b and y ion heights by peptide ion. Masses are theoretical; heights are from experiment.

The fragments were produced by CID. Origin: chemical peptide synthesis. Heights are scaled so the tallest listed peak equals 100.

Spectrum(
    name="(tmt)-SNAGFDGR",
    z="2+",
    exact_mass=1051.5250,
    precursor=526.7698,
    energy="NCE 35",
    Mz=[175.119,232.140,317.202,431.245,494.236,502.282,551.257,559.304,622.294,706.372,736.337,821.399,878.421],
    I=[2,55,3,4,10,5,2,5,2,7,3,100,5],
    assignment=["y1","y2","b1","b2","y4","b3","y5","b4","y6","b5","y7","b6","b7"]
)

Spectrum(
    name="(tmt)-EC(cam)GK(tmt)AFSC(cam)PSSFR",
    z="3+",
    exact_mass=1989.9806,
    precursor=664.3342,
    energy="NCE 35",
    Mz=[248.629,322.187,359.213,377.171,409.219,467.265,494.221,496.251,502.784,519.243,529.740,576.265,593.304,619.834,699.849,708.369,736.880,748.376,753.335,791.892,816.895,835.408,840.367,908.942,933.523,987.435,1004.560,1058.472,1151.628,1238.660,1398.691],
    I=[5,5,26,3,4,41,3,6,46,9,4,76,45,43,95,9,19,8,15,28,100,58,31,58,5,20,2,17,2,1,2],
    assignment=["y4++","y2","b1","y6++","y3","b4++","y8++","y4","b5++","b2","y9++","b3","y5","b7++","b8++","y10++","y11++","b9++","y6","b10++","y12++","b11++","y7","b12++","b4","y8","b5","y9","b6","b7","b8"]
)

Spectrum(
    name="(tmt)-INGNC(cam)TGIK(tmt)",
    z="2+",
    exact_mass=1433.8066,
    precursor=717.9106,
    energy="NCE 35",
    Mz=[343.254,376.276,404.233,457.297,489.360,514.319,546.381,628.362,647.429,788.392,807.460,889.440,921.503,946.461,978.524,1059.545,1092.567],
    I=[48,97,1,24,17,11,30,30,38,13,22,26,18,28,40,56,100],
    assignment=["b1","y1","y5++","b2","y2","b3","y3","b4","y4","b5","y5","b6","y6","b7","y7","b8","y8"]
)

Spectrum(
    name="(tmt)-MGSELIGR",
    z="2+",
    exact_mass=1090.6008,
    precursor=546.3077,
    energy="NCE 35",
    Mz=[175.119,229.658,232.140,345.224,361.211,418.232,458.309,505.264,587.351,634.307,674.383,731.405,747.391,860.475,917.496],
    I=[13,2,6,6,19,9,75,10,6,100,8,58,92,66,40],
    assignment=["y1","y4++","y2","y3","b1","b2","y4","b3","y5","b4","y6","y7","b5","b6","b7"]
)